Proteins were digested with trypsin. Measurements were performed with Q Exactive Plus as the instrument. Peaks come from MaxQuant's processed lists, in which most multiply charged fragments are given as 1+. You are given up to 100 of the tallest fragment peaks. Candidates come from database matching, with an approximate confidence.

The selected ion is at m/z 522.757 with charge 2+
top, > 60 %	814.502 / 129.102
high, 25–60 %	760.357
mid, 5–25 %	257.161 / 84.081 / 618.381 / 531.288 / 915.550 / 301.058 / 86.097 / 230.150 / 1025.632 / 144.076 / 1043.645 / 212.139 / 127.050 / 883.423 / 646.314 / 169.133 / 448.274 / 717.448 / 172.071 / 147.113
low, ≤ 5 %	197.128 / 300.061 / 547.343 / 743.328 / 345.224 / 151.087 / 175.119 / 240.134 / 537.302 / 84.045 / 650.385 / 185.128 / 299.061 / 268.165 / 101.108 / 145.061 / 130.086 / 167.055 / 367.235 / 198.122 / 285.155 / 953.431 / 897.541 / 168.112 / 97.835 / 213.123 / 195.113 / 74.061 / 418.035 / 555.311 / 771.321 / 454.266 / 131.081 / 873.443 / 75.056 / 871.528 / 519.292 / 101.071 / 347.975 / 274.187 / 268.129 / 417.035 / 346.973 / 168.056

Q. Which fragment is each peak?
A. {"175.119": "y1 +R", "274.187": "y2 +V", "345.224": "y3 +A", "531.288": "y5 +GE", "646.314": "y6 +D", "760.357": "y7 +N", "873.443": "y8 +I", "172.071": "b1 +[Carbamidomethyl]-N", "285.155": "b2 +I", "771.321": "b7", "743.328": "y7-17", "268.129": "b2-17", "144.076": "a1", "257.161": "a2", "84.045": "E-18 immonium", "86.097": "L/I immonium"}

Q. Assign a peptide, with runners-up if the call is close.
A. [Carbamidomethyl]-NINDGEAVR 0.90

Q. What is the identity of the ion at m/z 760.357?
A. At m/z 760.357: y7, corresponding to the last 7 residues (NDGEAVR), charge 1+.

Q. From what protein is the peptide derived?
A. SusC-like TonB-dependent receptor (Fjoh_0403, A5FMY7), residues 767 to 775.